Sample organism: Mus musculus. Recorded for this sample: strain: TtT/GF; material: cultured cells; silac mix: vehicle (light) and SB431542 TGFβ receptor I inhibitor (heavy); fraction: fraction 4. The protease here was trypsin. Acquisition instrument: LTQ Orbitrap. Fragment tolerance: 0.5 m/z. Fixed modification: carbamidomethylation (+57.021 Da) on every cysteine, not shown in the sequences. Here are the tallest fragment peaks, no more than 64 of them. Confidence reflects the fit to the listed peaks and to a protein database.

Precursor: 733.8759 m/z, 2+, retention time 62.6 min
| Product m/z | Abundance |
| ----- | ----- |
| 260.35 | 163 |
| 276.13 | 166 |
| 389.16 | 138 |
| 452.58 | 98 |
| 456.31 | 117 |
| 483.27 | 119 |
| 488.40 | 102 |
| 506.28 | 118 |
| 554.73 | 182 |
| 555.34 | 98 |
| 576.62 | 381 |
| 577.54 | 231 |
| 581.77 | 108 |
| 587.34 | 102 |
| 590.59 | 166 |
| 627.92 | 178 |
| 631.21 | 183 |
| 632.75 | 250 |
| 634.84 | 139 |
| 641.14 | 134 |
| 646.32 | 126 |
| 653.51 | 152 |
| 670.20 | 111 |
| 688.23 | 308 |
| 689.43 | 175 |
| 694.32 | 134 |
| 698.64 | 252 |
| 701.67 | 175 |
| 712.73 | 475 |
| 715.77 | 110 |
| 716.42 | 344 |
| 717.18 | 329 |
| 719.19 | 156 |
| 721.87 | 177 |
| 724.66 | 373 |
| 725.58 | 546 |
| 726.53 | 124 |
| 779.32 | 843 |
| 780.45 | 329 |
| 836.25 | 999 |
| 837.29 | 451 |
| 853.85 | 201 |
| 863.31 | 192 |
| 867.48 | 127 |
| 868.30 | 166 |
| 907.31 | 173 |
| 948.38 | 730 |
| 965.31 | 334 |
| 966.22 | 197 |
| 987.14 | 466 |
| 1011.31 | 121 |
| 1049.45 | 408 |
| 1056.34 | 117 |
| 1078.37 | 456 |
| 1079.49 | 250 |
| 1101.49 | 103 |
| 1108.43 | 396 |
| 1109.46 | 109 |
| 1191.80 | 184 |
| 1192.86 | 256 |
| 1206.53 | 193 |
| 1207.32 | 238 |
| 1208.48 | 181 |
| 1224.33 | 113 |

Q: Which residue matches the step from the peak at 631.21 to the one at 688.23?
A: Difference 57.02, in line with glycine (G) (residue mass 57.02).

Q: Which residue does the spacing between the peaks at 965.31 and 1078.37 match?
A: The gap equals 113.06 and corresponds to leucine or isoleucine (L/I), which has a residue mass of 113.08.

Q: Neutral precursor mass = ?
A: That works out to 1465.737 Da: (m/z − 1.00728) × 2.

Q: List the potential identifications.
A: FQILEGPPESMGR[Label:13C(6)]
Conf.: 99%
Not ruled out: nothing close

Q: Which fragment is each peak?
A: {"y8": 836.25, "y7": 779.32, "precursor-NH3++": 725.58, "y10": 1078.37, "y8 isotope": 837.29, "precursor-H2O++": 724.66, "y9": 965.31, "y7 isotope": 780.45, "b6": 688.23, "y10 isotope": 1079.49, "y9 isotope": 966.22, "b5": 631.21, "b6 isotope": 689.43, "b2": 276.13, "b3": 389.16, "b9": 1011.31, "y9++": 483.27, "b6-H2O": 670.20}

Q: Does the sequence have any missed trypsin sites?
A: Missed cleavages: none.

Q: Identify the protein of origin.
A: Rab GDP dissociation inhibitor alpha (Gdi1, P50396), residues 56 to 68.

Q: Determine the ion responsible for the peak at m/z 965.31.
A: That's y9 at m/z 965.31, in other words the last 9 residues (EGPPESMGR), charge 1+.